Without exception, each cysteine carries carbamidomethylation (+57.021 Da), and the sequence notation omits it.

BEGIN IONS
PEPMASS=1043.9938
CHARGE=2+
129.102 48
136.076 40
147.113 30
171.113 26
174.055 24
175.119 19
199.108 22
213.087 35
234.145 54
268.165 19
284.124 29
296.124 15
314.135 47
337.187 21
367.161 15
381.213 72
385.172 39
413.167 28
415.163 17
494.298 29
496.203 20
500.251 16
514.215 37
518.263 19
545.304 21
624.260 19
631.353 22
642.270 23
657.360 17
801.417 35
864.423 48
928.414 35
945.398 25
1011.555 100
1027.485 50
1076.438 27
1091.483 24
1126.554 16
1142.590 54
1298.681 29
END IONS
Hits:
#1 TPDAEQM[+15.9949]GVMPLGSYIFSK, firm, 99%
PTMs: oxidation on M7
Calculated mass: 2085.9751 Da
Error: -1.0 ppm
Matched intensity: 75%
Bonds covered: 14 of 18
Peak identities: 147.113 -> y1, 234.145 -> y2, 381.213 -> y3, 494.298 -> y4, 657.360 -> y5, 801.417 -> y7, 1011.555 -> y9, 1142.590 -> y10, 1298.681 -> y12, 199.108 -> b2, 314.135 -> b3, 385.172 -> b4, 514.215 -> b5, 642.270 -> b6, 945.398 -> b9, 1076.438 -> b10, 129.102 -> y1-H2O, 296.124 -> b3-H2O, 367.161 -> b4-H2O, 496.203 -> b5-H2O, 624.260 -> b6-H2O, 171.113 -> a2, 213.087 -> int. PD, 268.165 -> int. PLG, 284.124 -> int. PDA, 413.167 -> int. PDAE, 518.263 -> int. PLGSY, 136.076 -> imm. Y

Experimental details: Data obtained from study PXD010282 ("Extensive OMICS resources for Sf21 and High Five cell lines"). Species listed for the study: Spodoptera frugiperda and Trichoplusia ni. Recorded for this sample: strain: Sf21; material: cells; extract: tryptic peptides, high pH reversed-phase prefractionated; method: MaxQuant Andromeda peak list, HCD FTMS. The proteins were cleaved with trypsin. Where isotope peaks gave a fragment's charge, it was converted to its singly charged m/z.